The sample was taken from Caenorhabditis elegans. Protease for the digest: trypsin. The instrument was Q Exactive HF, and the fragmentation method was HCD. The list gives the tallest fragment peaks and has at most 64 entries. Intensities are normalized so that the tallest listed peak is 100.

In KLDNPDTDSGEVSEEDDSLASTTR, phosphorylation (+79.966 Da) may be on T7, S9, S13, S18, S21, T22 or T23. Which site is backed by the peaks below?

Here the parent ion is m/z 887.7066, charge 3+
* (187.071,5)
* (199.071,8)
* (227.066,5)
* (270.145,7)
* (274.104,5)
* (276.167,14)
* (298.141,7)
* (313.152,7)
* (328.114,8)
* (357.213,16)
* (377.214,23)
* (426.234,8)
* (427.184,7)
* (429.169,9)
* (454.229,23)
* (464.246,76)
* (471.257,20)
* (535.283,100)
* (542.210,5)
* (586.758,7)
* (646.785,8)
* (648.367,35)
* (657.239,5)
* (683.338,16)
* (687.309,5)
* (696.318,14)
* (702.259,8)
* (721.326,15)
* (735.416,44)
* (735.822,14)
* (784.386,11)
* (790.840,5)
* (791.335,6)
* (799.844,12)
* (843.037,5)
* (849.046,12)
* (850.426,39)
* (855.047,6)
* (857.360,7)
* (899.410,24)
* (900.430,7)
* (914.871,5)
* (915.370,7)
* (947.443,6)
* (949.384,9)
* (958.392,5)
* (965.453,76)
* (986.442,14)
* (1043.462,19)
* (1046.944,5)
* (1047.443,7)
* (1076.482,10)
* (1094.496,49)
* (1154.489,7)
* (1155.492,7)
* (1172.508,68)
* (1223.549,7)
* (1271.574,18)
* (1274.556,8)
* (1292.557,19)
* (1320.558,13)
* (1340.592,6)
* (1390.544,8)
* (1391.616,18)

The answer is S13, corresponding to KLDNPDTDSGEVS[+79.9663]EEDDSLASTTR. b10 at 1043.462, b11 at 1172.508 and b12 at 1271.574 can be explained by S13 but not by S9. S13, not S18, is consistent with y8 at 850.426, y9 at 965.453 and y10 at 1094.496. The signal assigned to b8 at 899.410, b10 at 1043.462 and b11 at 1172.508 is compatible with S13 and not with T7.

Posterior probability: 0.99
Peak assignments:
y5 535.283
y4 464.246
y9 965.453
b11 1172.508
y10 1094.496
y8 850.426
y6 648.367
b8 899.410
y3 377.214
b4-NH3 454.229
b4 471.257
b10 1043.462
y12-H3PO4 1292.557
b12 1271.574
y13-H3PO4 1391.616
b3 357.213
b6 683.338
y13-H3PO4++ 696.318
b9 986.442
y2 276.167
b15-H3PO4++ 799.844
b7 784.386
y10-H2O 1076.482
y12 1390.544
y12-H3PO4++ 646.785
b11-H2O 13C 1155.492
y20-H3PO4++ 13C 1047.443
y11 1223.549
b16-H3PO4++ 857.360
b11++ 586.758
b11-H2O 1154.489
b17-H3PO4++ 13C 915.370
y9-H2O 947.443
precursor-H3PO4+++ 855.047
b13-H3PO4 1340.592
b18-H3PO4++ 958.392
GE internal 187.071
SGE internal 274.104
b17-H3PO4++ 914.871
y20-H3PO4++ 1046.944